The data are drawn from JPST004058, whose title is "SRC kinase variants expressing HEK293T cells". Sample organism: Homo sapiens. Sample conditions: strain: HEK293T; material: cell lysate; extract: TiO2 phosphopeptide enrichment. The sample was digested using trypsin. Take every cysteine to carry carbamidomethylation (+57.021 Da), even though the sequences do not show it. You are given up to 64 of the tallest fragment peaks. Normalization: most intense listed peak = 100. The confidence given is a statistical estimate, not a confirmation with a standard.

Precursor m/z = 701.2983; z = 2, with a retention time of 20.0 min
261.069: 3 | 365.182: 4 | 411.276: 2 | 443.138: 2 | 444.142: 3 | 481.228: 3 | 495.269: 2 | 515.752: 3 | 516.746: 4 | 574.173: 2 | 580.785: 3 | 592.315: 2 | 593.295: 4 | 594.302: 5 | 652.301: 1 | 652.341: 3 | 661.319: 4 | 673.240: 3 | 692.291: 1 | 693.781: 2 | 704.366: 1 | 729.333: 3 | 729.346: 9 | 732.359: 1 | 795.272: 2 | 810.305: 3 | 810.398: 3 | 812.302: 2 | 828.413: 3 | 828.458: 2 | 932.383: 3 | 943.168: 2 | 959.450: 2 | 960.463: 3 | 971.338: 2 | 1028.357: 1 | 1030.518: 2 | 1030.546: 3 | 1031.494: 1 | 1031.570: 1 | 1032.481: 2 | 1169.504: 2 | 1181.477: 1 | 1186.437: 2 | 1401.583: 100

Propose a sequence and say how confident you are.
Y[+79.9663]QAMVHCGSIR, 99%

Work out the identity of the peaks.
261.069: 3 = none | 365.182: 4 = y6++ | 411.276: 2 = none | 443.138: 2 = b3 | 444.142: 3 = none | 481.228: 3 = none | 495.269: 2 = none | 515.752: 3 = y9++ | 516.746: 4 = none | 574.173: 2 = b4 | 580.785: 3 = none | 592.315: 2 = none | 593.295: 4 = none | 594.302: 5 = none | 652.301: 1 = parent-H3PO4++ | 652.341: 3 = none | 661.319: 4 = none | 673.240: 3 = b5 | 692.291: 1 = parent-H2O++ | 693.781: 2 = none | 704.366: 1 = none | 729.333: 3 = none | 729.346: 9 = y6 | 732.359: 1 = none | 795.272: 2 = none | 810.305: 3 = b6 | 810.398: 3 = y7-H2O | 812.302: 2 = none | 828.413: 3 = y7 | 828.458: 2 = none | 932.383: 3 = none | 943.168: 2 = none | 959.450: 2 = y8 | 960.463: 3 = none | 971.338: 2 = none | 1028.357: 1 = none | 1030.518: 2 = none | 1030.546: 3 = none | 1031.494: 1 = none | 1031.570: 1 = none | 1032.481: 2 = none | 1169.504: 2 = none | 1181.477: 1 = none | 1186.437: 2 = none | 1401.583: 100 = parent

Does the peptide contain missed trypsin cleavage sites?
No missed cleavages.

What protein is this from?
GTP-binding protein 1 (GTPBP1, O00178), residues 509 to 519.